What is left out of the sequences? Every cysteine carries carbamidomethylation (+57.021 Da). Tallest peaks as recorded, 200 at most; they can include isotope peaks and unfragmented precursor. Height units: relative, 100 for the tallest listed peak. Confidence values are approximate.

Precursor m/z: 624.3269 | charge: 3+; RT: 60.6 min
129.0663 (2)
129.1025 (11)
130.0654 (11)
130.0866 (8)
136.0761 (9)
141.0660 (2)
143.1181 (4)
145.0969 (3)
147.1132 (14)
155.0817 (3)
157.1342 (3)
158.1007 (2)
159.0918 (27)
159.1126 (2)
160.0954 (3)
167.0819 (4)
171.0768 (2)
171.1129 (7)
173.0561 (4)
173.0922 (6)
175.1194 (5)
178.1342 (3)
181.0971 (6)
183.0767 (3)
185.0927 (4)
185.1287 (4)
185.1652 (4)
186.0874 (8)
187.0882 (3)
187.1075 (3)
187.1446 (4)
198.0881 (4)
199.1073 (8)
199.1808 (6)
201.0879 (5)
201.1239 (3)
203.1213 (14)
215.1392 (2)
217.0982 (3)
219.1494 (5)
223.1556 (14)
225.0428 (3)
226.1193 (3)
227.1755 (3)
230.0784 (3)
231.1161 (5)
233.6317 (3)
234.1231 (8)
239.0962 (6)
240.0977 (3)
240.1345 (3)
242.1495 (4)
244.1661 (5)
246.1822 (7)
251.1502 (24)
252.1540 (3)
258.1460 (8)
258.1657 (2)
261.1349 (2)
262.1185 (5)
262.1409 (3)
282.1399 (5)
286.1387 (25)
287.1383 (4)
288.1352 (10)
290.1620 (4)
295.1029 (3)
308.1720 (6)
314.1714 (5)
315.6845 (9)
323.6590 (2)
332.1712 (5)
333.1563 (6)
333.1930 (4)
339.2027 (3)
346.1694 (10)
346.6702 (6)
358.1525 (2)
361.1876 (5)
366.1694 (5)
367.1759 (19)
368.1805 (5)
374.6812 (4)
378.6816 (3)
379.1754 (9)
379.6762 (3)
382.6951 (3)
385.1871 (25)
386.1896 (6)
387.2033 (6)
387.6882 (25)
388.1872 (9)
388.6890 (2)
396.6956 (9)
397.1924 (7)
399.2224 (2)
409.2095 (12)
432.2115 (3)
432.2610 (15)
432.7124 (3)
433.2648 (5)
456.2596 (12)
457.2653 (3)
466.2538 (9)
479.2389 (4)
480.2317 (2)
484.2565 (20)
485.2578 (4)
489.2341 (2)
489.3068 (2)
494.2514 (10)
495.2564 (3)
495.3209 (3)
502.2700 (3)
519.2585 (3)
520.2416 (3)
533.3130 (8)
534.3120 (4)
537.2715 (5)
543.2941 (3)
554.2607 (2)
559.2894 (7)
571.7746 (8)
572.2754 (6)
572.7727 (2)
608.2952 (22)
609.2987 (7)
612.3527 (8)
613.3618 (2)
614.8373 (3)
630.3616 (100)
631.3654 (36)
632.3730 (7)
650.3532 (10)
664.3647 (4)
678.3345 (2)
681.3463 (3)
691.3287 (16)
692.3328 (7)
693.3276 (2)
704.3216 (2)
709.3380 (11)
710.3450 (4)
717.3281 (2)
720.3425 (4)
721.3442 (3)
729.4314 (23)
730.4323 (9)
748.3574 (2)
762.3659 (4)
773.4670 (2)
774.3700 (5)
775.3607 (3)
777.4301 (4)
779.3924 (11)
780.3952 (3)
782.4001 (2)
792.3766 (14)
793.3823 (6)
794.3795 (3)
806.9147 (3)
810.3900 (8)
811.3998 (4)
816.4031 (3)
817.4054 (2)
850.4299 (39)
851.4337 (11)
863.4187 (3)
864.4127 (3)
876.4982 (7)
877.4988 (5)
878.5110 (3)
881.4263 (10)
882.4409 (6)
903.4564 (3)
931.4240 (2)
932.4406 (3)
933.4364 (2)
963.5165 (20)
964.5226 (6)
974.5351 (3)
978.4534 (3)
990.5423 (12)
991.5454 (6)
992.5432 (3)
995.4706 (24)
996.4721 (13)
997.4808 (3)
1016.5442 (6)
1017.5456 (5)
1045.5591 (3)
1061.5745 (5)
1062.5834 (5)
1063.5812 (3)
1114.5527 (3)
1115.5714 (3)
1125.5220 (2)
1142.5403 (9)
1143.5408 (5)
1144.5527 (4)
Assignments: 147.1132 -> y(1) +K, 246.1822 -> y(2) +V, 432.2610 -> y(3) +W, 533.3130 -> y(4) +T, 630.3616 -> y(5) +P, 315.6845 -> y(5) 2+, 729.4314 -> y(6) +V, 876.4982 -> y(7) +F, 990.5423 -> y(8) +N, 1061.5745 -> y(9) +A, 782.4001 -> y(13) 2+, 251.1502 -> b(2) +HL, 308.1720 -> b(3) +G, 494.2514 -> b(4) +W, 608.2952 -> b(5) +N, 709.3380 -> b(6) +T, 810.3900 -> b(7) +T, 881.4263 -> b(8) +A, 995.4706 -> b(9) +N, 1142.5403 -> b(10) +F, 571.7746 -> b(10) 2+, 129.1025 -> y(1)-H2O, 130.0866 -> y(1)-NH3, 612.3527 -> y(5)-H2O, 290.1620 -> b(3)-H2O, 691.3287 -> b(6)-H2O, 346.1694 -> b(6)-H2O 2+, 792.3766 -> b(7)-H2O, 396.6956 -> b(7)-H2O 2+, 863.4187 -> b(8)-H2O, 432.2115 -> b(8)-H2O 2+, 489.2341 -> b(9)-H2O 2+, 1125.5220 -> b(10)-NH3, 223.1556 -> a(2), 466.2538 -> a(4), 681.3463 -> a(6), 143.1181 -> int LG-CO, 145.0969 -> int TA-CO, 155.0817 -> int TA-H2O, 171.1129 -> int LG, 173.0922 -> int TA, 181.0971 -> int PT-H2O, 186.0874 -> int AN, 199.1073 -> int PT, 234.1231 -> int NF-CO, 262.1185 -> int NF, 288.1352 -> int TW, 333.1563 -> int ANF, 358.1525 -> int GWN, 361.1876 -> int NFV, 367.1759 -> int PTW-H2O, 385.1871 -> int PTW, 387.2033 -> int TWV, 484.2565 -> int VPTW, 159.0918 -> imm W, 160.0954 -> imm W iso1, 252.1540 -> b(2) iso1, 346.6702 -> b(6)-H2O 2+ iso1, 368.1805 -> int PTW-H2O iso1, 386.1896 -> int PTW iso1, 432.7124 -> b(8)-H2O 2+ iso1, 433.2648 -> y(3) iso1, 485.2578 -> int VPTW iso1, 495.2564 -> b(4) iso1, 534.3120 -> y(4) iso1, 572.2754 -> b(10) 2+ iso1, 572.7727 -> b(10) 2+ iso2, 609.2987 -> b(5) iso1, 613.3618 -> y(5)-H2O iso1, 631.3654 -> y(5) iso1, 632.3730 -> y(5) iso2, 692.3328 -> b(6)-H2O iso1, 710.3450 -> b(6) iso1, 730.4323 -> y(6) iso1, 793.3823 -> b(7)-H2O iso1, 794.3795 -> b(7)-H2O iso2, 811.3998 -> b(7) iso1, 877.4988 -> y(7) iso1, 991.5454 -> y(8) iso1, 992.5432 -> y(8) iso2, 996.4721 -> b(9) iso1, 997.4808 -> b(9) iso2, 1062.5834 -> y(9) iso1, 1063.5812 -> y(9) iso2, 1143.5408 -> b(10) iso1, 1144.5527 -> b(10) iso2
Match: HLGWNTTANFVPTWVK
Probability correct: 0.99
Modified residues: none
Molecular formula: C89H127N23O22
Bond coverage: 14 of 15
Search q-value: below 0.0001
Measured neutral mass: 1869.959 Da
Order not shown by the fragments: H1-L2

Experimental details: Protease: trypsin. Fragment ions were generated by HCD.